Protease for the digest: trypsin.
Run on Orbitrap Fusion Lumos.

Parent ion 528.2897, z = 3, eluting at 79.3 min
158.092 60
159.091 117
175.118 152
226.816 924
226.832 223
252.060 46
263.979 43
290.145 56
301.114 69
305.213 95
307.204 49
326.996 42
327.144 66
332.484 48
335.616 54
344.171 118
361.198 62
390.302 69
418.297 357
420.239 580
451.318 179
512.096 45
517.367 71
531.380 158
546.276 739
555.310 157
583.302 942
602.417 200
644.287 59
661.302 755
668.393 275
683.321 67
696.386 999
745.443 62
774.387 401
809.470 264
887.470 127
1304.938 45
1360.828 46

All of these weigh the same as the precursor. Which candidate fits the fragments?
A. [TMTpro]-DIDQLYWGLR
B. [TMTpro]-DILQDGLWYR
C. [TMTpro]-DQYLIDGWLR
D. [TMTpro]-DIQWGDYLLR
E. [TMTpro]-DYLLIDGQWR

Answer: E
Matches (b and y ions) = 2 for A, 2 for B, 2 for C, 2 for D and 10 for E.

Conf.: very high, 99%
Interpreted peaks: b3 696.386; b2 583.302; y5 661.302; y4 546.276; b1 420.239; y6 774.387; a3 668.393; b4 809.470; a2 555.310; y1 175.118; y7 887.470; y2-17 344.171; W immonium 159.091; whole tag 305.213; int DGQ 301.114; y2 361.198; y1-17 158.092